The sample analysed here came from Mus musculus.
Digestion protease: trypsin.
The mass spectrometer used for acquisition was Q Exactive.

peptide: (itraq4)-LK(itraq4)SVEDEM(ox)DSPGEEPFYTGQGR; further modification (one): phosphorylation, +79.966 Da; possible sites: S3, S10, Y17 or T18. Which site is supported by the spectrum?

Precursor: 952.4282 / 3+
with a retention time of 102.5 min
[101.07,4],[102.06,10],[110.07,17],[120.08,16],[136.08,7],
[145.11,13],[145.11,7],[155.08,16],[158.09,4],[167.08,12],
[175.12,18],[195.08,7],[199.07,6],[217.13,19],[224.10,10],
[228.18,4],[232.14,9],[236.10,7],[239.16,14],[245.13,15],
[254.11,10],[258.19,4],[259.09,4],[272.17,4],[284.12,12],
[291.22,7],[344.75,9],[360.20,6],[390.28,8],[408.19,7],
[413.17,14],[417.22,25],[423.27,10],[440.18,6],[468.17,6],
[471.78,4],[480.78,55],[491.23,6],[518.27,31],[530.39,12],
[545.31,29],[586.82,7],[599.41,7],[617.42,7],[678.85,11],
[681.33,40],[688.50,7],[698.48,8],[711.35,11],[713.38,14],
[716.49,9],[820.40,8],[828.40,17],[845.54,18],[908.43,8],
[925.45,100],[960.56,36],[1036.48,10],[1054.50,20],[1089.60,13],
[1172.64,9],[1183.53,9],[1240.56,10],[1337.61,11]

The modification is assigned to S10: (itraq4)-LK(itraq4)SVEDEM(ox)DS(ph)PGEEPFYTGQGR. Modification at S10 explains b(6)²⁺ at 480.78, b(7)²⁺ at 545.31 and b(6) at 960.56; modification at S3 does not. Modification at S10 explains y(6) at 681.33, y(8) at 925.45 and y(9) at 1054.50; modification at Y17 does not. A modification at S10 accounts for y(5) at 518.27, y(6) at 681.33 and y(8) at 925.45, whereas one at T18 does not.

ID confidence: 0.99
Annotation: 101.07 [imm Q], 102.06 [imm E], 120.08 [imm F], 136.08 [imm Y], 145.11 [intact tag], 155.08 [PG internal], 158.09 [y(1)-NH3], 175.12 [y(1)], 217.13 [PF-CO internal], 232.14 [y(2)], 245.13 [PF internal], 258.19 [b(1)], 259.09 [EE internal], 284.12 [PGE internal], 360.20 [y(3)], 408.19 [PFY internal], 413.17 [PGEE internal], 417.22 [y(4)], 423.27 [b(5)²⁺], 471.78 [b(6)-H2O²⁺], 480.78 [b(6)²⁺], 518.27 [y(5)], 530.39 [b(2)], 545.31 [b(7)²⁺], 599.41 [b(3)-H2O], 617.42 [b(3)], 681.33 [y(6)], 688.50 [a(4)], 698.48 [b(4)-H2O], 716.49 [b(4)], 828.40 [y(7)], 845.54 [b(5)], 908.43 [y(8)-NH3], 925.45 [y(8)], 960.56 [b(6)], 1036.48 [y(9)-H2O], 1054.50 [y(9)], 1089.60 [b(7)], 1172.64 [b(8)-CH4SO], 1183.53 [y(10)], 1240.56 [y(11)], 1337.61 [y(12)]